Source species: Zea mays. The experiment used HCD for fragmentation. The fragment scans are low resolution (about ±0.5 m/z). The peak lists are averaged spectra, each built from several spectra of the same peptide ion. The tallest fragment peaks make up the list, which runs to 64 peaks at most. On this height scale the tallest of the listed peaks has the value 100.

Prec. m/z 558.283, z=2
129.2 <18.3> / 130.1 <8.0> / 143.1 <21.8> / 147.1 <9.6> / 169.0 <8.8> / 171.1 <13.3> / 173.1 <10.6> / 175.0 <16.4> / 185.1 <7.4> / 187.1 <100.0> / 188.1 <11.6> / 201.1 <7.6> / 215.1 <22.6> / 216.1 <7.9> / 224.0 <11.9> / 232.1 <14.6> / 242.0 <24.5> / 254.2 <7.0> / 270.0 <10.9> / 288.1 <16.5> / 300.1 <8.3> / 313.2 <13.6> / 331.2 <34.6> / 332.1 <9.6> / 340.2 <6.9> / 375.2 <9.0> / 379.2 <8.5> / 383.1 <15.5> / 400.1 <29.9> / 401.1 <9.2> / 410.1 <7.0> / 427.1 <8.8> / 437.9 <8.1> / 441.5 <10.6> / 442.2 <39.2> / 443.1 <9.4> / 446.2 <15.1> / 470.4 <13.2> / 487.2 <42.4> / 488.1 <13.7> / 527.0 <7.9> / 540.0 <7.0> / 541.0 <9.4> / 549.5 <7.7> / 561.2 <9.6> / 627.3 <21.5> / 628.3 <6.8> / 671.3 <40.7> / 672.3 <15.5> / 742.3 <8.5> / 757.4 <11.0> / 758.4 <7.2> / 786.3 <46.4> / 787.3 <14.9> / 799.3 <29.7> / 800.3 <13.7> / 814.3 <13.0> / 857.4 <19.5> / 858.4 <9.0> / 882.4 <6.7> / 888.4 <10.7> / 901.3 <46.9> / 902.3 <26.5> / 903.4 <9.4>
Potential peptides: {"TLSGPVDDPSK": "99%"}
Elemental formula: C47H78N12O19
Calculated monoisotopic mass: 1114.5506 Da
Bonds covered: 8 of 10
Protein: Glutamine synthetase root isozyme 2 (GLN2, P38560)
Location: 39-49
Organism: Zea mays
Residues whose order the peaks leave open: T1-L2, P5-V6
Fragment ions:
129.2 <18.3> none / 130.1 <8.0> none / 143.1 <21.8> none / 147.1 <9.6> y1 / 169.0 <8.8> none / 171.1 <13.3> none / 173.1 <10.6> none / 175.0 <16.4> none / 185.1 <7.4> none / 187.1 <100.0> a2 / 188.1 <11.6> none / 201.1 <7.6> none / 215.1 <22.6> b2 / 216.1 <7.9> none / 224.0 <11.9> none / 232.1 <14.6> none / 242.0 <24.5> none / 254.2 <7.0> none / 270.0 <10.9> none / 288.1 <16.5> none / 300.1 <8.3> none / 313.2 <13.6> y3-H2O / 331.2 <34.6> y3 / 332.1 <9.6> none / 340.2 <6.9> none / 375.2 <9.0> none / 379.2 <8.5> y7++ / 383.1 <15.5> none / 400.1 <29.9> none / 401.1 <9.2> none / 410.1 <7.0> none / 427.1 <8.8> none / 437.9 <8.1> none / 441.5 <10.6> none / 442.2 <39.2> none / 443.1 <9.4> none / 446.2 <15.1> y4 / 470.4 <13.2> none / 487.2 <42.4> none / 488.1 <13.7> none / 527.0 <7.9> none / 540.0 <7.0> none / 541.0 <9.4> none / 549.5 <7.7> precursor-H2O++ / 561.2 <9.6> y5 / 627.3 <21.5> none / 628.3 <6.8> none / 671.3 <40.7> none / 672.3 <15.5> none / 742.3 <8.5> none / 757.4 <11.0> y7 / 758.4 <7.2> none / 786.3 <46.4> none / 787.3 <14.9> none / 799.3 <29.7> none / 800.3 <13.7> none / 814.3 <13.0> y8 / 857.4 <19.5> none / 858.4 <9.0> none / 882.4 <6.7> b9 / 888.4 <10.7> none / 901.3 <46.9> y9 / 902.3 <26.5> y9 13C / 903.4 <9.4> none